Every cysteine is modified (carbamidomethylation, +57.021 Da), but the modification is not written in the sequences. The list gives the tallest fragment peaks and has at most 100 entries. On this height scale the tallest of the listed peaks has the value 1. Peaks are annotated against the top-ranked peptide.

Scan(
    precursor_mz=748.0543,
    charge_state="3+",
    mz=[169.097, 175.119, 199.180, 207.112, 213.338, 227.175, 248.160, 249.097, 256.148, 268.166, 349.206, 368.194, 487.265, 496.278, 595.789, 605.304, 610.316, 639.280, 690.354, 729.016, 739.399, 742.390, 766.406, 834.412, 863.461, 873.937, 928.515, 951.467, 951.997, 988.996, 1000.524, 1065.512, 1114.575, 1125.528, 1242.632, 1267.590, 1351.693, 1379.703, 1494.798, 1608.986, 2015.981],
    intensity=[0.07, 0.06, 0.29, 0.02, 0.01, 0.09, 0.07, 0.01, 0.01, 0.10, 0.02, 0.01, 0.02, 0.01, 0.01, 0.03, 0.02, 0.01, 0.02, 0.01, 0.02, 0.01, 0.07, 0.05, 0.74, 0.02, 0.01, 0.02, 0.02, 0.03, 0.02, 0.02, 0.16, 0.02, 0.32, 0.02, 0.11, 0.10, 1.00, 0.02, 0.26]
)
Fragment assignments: 248.160 y2, 349.206 y3, 496.278 y4, 610.316 y5, 766.406 y7, 863.461 y8, 1000.524 y9, 2015.981 y18, 227.175 b2, 928.515 b8, 1114.575 b10, 1242.632 b11, 1379.703 b12, 690.354 b12++, 873.937 b16++, 988.996 b18-H2O++, 199.180 a2, 1351.693 a12, 742.390 prec-NH3+++, 368.194 PGVN internal
Match: ILDSTLREGEQHPGVNFTTK (0.99)
PTMs: none
Formula: C97H156N28O33
Mass error: +0.9 ppm
Intensity explained: 61%
Bonds covered: 10 of 19
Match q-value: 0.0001
Source protein: (R)-citramalate synthase (cimA, A0A060HCK4)
Location: 32-51
Protein's organism: Nitrososphaera viennensis
Precursor neutral mass: 2241.141 Da

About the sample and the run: Source species: Nitrososphaera viennensis EN76. Conditions of this sample: strain: EN76; material: cells; treatment: copper limitation (TETA chelator); time: 13 days; extract: TRIzol protein extract. The peptides result from digestion with trypsin. Instrument = Q Exactive Plus. Fragment peaks have been charge-reduced to 1+ wherever their charge could be determined.